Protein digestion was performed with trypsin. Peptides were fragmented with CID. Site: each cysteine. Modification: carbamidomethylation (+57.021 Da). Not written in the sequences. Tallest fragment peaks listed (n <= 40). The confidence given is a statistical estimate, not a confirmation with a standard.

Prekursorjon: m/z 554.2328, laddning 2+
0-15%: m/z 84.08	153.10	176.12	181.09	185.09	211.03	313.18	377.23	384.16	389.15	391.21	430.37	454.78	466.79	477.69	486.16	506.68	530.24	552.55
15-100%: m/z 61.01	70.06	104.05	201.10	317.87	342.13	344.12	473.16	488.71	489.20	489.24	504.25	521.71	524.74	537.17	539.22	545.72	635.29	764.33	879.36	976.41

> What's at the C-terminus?
R, arginine.

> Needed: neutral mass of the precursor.
1106.451 Da, where the mass equals 2 times (m/z − 1.00728).

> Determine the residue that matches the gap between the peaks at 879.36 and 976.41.
The observed gap, 97.05, agrees with the residue mass of proline (P), 97.05.

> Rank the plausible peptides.
MPDEMSGGQR - 99%

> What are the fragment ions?
mz,ion
70.06,imm P
104.05,imm M
201.10,a2
342.13,int. PDE
344.12,b3
473.16,b4
488.71,y9++
504.25,y5
545.72,prec-NH3++
635.29,y6
764.33,y7
879.36,y8
976.41,y9

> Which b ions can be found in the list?
b3 and b4.

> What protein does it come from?
ABC-type D-xylose/L-arabinose transporter (malK, I3R823), residues 130 to 139.

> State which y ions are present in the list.
y5, y6, y7, y8 and y9.

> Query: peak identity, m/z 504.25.
m/z 504.25 is y5: the last 5 residues (SGGQR), charge 1+.